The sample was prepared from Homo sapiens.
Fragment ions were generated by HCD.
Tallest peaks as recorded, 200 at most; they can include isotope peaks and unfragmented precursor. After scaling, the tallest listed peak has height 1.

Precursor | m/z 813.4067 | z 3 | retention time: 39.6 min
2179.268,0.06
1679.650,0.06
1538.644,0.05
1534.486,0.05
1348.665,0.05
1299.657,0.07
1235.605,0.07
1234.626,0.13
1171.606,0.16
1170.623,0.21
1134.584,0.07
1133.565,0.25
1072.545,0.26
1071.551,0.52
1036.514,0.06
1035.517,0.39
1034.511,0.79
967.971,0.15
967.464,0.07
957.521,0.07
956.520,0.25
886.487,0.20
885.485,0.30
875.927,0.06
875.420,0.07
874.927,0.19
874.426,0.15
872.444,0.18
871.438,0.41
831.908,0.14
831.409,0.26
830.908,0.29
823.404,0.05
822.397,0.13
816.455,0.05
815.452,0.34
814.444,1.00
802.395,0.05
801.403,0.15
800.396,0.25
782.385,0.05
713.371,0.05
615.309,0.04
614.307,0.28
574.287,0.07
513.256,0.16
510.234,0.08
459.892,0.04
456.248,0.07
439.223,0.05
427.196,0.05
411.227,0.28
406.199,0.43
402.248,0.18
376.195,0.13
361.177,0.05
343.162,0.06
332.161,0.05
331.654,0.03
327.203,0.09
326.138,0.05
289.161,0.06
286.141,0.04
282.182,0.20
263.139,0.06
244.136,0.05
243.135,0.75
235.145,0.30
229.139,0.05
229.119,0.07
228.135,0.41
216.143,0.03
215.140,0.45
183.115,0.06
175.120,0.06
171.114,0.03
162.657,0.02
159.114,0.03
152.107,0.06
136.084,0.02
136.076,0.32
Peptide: LEYVSVSPTNNTVYASVTHSNR (prob. 99%)
Mods: none
Formula: C105H164N30O37
Matched intensity: 55%
Observed mass: 2437.198 Da
Peaks accounted for: Y immonium (136.076), y1 (175.120), a2 (215.140), a2 M+1 (216.143), internal YV-CO (235.145), b2 (243.135), b2 M+1 (244.136), internal YV (263.139), internal SPT (286.141), y2 (289.161), y3 (376.195), b3 (406.199), internal PTNN (427.196), y4 (513.256), b5-H2O (574.287), y5 (614.307), y5 M+1 (615.309), y6 (713.371), y14^2+ (782.385), y7 (800.396), y7 M+1 (801.403), y15-NH3^2+ (822.397), y15^2+ (830.908), y15^2+ M+1 (831.409), y15^2+ M+2 (831.908), y8 (871.438), y8 M+1 (872.444), y16^2+ (874.426), y16^2+ M+1 (874.927), y18^2+ (967.464), y18^2+ M+1 (967.971), y9 (1034.511), y9 M+1 (1035.517), y9 M+2 (1036.514), y10 (1133.565), y11 (1234.626), y12 (1348.665)
Likely co-fragmented peptide: LNVEVDAAPTVDLNR (2+, m/z 813.43): b2 (228.135), b3 (327.203), y3 (402.248), b4 (456.248), y7 (814.444), y8 (885.485), y9 (956.520), y10 (1071.551), y12 (1299.657)